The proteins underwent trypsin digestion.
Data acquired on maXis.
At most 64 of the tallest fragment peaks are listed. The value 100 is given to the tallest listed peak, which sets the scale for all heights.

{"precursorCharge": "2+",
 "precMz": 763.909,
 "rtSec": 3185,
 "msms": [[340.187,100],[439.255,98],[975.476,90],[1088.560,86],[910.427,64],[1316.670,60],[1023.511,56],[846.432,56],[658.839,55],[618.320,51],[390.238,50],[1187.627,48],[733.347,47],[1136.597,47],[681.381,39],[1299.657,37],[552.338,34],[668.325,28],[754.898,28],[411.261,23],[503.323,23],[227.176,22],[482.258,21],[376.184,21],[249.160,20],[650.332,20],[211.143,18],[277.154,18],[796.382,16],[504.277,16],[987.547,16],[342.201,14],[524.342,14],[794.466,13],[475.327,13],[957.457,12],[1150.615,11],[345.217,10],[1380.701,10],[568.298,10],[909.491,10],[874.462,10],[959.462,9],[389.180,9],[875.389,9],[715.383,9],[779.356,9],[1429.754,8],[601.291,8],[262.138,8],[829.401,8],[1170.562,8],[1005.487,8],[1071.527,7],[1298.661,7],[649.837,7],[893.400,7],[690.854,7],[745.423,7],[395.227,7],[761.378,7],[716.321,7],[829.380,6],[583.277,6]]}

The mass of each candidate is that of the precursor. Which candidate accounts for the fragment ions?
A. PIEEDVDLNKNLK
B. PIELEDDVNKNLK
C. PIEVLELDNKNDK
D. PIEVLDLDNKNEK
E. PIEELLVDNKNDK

C
The b and y ion matches total 9 for A, 9 for B, 22 for C, 13 for D and 16 for E.

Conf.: high
Peaks accounted for: b3 = 340.187; b4 = 439.255; y8 = 975.476; y9 = 1088.560; y11 = 1316.670; y7 = 846.432; y11^2 = 658.839; y5 = 618.320; y10 = 1187.627; y6 = 733.347; b6 = 681.381; b5 = 552.338; p-H2O^2 = 754.898; a4 = 411.261; y3 = 376.184; b2 = 211.143; y4 = 504.277; internal IEV = 342.201; a5 = 524.342; b7 = 794.466; y8-H2O = 957.457; b12 = 1380.701; b8 = 909.491; y12^2 = 715.383; y12 = 1429.754; y5-NH3 = 601.291; y2 = 262.138; y7-NH3 = 829.401; y9-NH3 = 1071.527; y11-H2O = 1298.661; y11-H2O^2 = 649.837; b12^2 = 690.854; y6-NH3 = 716.321